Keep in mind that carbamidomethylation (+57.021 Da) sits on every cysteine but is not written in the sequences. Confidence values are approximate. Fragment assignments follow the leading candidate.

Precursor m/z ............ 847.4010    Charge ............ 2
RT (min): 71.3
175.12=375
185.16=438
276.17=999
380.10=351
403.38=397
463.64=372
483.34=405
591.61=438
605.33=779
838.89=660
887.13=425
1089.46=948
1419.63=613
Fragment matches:
y1 +R: 175.12
y2 +T: 276.17
y5 +ISE: 605.33
b8: 1089.46
precursor-NH3(2+): 838.89
Call: WNQERPYDISETR
Match confidence: 90%
Share of listed intensity explained: 52%
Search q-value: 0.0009
Source protein: Uncharacterized protein aq_1163 (aq_1163, O67227)
Neutral mass: 1692.787 Da

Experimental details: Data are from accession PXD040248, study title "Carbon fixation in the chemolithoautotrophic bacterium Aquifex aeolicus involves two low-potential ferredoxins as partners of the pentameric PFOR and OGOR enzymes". Sampled organism(s): Aquifex aeolicus. Proteins were subjected to digestion with trypsin. Instrument and fragmentation method: Q Exactive, HCD.